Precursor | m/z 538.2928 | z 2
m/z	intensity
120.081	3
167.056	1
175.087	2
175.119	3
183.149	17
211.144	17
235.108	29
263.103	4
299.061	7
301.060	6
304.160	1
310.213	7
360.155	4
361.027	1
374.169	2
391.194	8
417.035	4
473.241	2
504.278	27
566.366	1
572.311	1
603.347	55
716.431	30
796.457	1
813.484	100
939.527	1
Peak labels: y1 = 175.119, y2 = 304.160, y3 = 391.194, y4 = 504.278, y5 = 603.347, y6 = 716.431, y7 = 813.484, b2 = 263.103, b3 = 360.155, b4 = 473.241, b5 = 572.311, y3-NH3 = 374.169, y7-NH3 = 796.457, a2 = 235.108, internal PL-CO = 183.149, internal PL = 211.144, internal PLV = 310.213, immonium F = 120.081
Proposed peptide: DFPLVISER, 0.99
Modifications: none | Matched intensity: 93% | Bonds covered: 7 of 8 | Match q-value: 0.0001 | Measured neutral mass: 1074.571 Da | Order not fixed by the main ion series: D1-F2

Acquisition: Species listed for the study: Spodoptera frugiperda and Trichoplusia ni. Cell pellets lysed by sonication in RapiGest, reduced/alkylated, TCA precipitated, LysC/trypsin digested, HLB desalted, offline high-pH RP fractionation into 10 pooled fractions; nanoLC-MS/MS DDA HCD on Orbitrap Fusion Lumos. The digestion used trypsin. Fragment m/z values are singly charged equivalents where a charge could be assigned, and as recorded otherwise.